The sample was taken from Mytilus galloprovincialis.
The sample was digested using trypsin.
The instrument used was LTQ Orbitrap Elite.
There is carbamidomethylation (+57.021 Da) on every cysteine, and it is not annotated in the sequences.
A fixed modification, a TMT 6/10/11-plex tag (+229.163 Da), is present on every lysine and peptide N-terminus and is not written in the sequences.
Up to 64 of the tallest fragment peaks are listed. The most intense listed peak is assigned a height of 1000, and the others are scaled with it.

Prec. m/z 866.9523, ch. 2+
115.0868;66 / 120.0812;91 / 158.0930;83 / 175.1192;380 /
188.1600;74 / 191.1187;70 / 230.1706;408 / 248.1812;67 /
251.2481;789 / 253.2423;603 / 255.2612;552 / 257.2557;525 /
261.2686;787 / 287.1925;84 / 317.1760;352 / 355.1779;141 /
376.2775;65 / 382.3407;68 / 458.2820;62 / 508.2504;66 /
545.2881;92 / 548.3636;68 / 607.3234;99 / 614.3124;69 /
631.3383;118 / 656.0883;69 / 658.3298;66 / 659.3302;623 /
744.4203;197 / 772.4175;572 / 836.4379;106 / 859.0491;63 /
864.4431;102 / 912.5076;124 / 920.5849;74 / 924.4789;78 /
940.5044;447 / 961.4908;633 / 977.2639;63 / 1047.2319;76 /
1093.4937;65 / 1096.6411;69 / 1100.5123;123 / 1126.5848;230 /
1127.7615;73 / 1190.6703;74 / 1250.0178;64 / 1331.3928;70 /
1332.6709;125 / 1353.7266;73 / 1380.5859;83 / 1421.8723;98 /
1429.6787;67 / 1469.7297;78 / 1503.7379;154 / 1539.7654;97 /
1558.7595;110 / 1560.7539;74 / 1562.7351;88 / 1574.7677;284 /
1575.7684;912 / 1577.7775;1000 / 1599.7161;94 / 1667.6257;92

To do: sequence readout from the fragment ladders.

Precursor record: m/z 866.9523 | charge 2+ | neutral mass 1731.890 Da.

The y-ion series, read from the C-terminus, with a start of 19.018 (water plus a proton):
y1 175.1192: +156.1014 = R
y? 508.2504: +333.1312 = a gap that fits F + W, or M(+15.99) + W (order open)
y? 607.3234: +99.0730 = V
y? 864.4431: +257.1197 = a gap that fits A + W, or E + Q (order open)
y? 961.4908: +97.0477 = P
y? 1332.6709: +371.1801 = residues left unassigned
Remainder from the last y ion to MH+: 400.23 = a gap that fits G + N, after taking off the terminal +229.16 (order open)

The b series is read from the N-terminus and starts from a proton (1.007):
b1 287.1925: +286.1852 = G with the terminal +229.16
b? 545.2881: +258.0956 = a gap consistent with E + E
b? 659.3302: +114.0421 = N
b? 772.4175: +113.0873 = L/I
b? 940.5044: +168.0869 = a gap that fits A + P (order open)
b? 1126.5848: +186.0804 = W

b 287.1925 plus y 1332.6709 differs from the neutral mass plus two protons by 114.04 = N
b 545.2881 plus y 1332.6709 differs from the neutral mass plus two protons by 144.05 = a gap that fits G + S (order open)
b 940.5044 plus y 864.4431 differs from the neutral mass plus two protons by 71.04 = A

Result: GN<gap 144.05>NLPAWV<gap 333.1312>R, incomplete where a mass is shown. Each L may be isoleucine.

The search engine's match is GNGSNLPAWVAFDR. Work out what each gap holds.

144.05: GS, 144.053 by calculation
333.1312: AFD, 333.132 by calculation
Calculated mass 1731.890 Da; observed 1731.890 Da.

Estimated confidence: very strong
Fragment assignments:
  120.0812 imm(F)
  158.0930 y1-NH3
  175.1192 y1
  230.1706 tag ion
  287.1925 b1
  355.1779 internal-PAW
  508.2504 y4
  545.2881 b4
  607.3234 y5
  631.3383 a5
  658.3298 y12-NH3(2+)
  659.3302 b5
  744.4203 a6
  772.4175 b6
  864.4431 y7
  912.5076 a8
  940.5044 b8
  961.4908 y8
  1126.5848 b9
  1332.6709 y12
  1429.6787 y13-NH3